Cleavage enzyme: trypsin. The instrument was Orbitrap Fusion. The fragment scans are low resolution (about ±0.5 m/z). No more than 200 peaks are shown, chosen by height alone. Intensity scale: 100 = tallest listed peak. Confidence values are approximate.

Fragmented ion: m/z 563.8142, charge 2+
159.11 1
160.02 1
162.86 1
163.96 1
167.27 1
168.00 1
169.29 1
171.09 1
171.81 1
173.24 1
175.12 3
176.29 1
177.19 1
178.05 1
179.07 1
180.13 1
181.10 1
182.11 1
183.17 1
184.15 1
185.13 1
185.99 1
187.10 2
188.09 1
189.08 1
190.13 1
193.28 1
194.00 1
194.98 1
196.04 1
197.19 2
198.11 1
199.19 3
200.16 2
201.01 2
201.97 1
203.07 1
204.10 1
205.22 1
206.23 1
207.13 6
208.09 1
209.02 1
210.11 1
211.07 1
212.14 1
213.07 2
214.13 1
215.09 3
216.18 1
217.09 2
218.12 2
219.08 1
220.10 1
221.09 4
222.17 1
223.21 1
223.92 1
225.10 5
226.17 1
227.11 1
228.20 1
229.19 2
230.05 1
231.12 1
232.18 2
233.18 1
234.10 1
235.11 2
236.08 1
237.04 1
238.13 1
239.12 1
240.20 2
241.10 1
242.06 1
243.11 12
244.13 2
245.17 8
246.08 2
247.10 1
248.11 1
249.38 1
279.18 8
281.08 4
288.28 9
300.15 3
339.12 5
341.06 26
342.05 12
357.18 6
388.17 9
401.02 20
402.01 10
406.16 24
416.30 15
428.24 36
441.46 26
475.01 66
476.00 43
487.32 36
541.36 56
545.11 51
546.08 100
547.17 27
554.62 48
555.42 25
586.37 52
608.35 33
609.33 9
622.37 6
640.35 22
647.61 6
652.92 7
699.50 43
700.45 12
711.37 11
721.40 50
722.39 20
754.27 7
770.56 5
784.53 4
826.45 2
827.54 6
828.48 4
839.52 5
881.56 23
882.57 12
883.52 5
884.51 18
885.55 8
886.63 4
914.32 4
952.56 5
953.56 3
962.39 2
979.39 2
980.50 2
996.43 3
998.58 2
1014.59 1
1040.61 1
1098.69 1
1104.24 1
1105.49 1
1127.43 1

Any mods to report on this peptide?
No, none.

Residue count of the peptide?
Residues: 10.

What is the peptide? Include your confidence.
SSIQLGEHKK
Est. probability: 85%
Also possible: another sequence or form, probability 15%

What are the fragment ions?
541.36 is y4 | 711.37 is y6 | 839.52 is y7 | 175.12 is b2 | 288.28 is b3 | 416.30 is b4 | 586.37 is b6 | 388.17 is a4 | 554.62 is precursor-H2O 2+

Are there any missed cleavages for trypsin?
The number of missed sites is 1: after K9.

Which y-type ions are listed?
y4, y6 and y7.

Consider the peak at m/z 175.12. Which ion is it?
m/z 175.12 is due to b2, that is, the first 2 residues (SS), charge 1+.

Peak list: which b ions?
b2, b3, b4 and b6.